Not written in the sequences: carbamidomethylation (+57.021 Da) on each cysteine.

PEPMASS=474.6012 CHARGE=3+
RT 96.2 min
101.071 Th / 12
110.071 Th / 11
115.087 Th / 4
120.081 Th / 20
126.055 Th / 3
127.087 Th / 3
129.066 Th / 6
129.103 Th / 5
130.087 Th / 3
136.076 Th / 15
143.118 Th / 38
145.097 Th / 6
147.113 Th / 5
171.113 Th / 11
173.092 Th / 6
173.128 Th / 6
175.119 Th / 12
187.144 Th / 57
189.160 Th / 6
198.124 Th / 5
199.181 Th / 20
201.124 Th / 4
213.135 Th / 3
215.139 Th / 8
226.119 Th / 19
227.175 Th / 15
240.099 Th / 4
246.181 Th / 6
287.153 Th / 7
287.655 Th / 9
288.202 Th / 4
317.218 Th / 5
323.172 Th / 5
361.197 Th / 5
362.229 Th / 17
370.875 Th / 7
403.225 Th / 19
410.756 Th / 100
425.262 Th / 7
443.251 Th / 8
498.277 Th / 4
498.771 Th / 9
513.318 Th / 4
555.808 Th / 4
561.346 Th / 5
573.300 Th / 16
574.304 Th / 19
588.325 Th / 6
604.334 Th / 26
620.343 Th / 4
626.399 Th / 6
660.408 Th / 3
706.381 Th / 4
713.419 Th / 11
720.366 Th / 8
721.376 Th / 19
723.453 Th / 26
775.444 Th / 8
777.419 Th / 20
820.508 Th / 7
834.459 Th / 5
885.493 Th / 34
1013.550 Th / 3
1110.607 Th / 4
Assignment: TIPPQPSLYHIR
Estimated probability: 0.99
Formula: C66H104N18O17 | Precursor mass error: -0.6 ppm | Bonds covered: 8 of 11 | Neutral mass: 1420.782 Da
Peak identities: 175.119 -> y1, 288.202 -> y2, 425.262 -> y3, 213.135 -> y3 2+, 588.325 -> y4, 885.493 -> y7, 443.251 -> y7 2+, 1013.550 -> y8, 1110.607 -> y9, 555.808 -> y9 2+, 370.875 -> y9 3+, 604.334 -> y10 2+, 403.225 -> y10 3+, 215.139 -> b2, 498.277 -> y8-H2O 2+, 498.771 -> y8-NH3 2+, 187.144 -> a2, 323.172 -> int. PPQ, 620.343 -> int. PPQPSL, 101.071 -> imm. Q, 110.071 -> imm. H, 136.076 -> imm. Y

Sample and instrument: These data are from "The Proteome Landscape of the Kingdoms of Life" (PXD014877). Recorded for this sample: organism: Gallus gallus; fraction: high-pH fraction 7. Peptides were produced with trypsin as the protease. Instrument used: Q Exactive. Fragmentation used: HCD.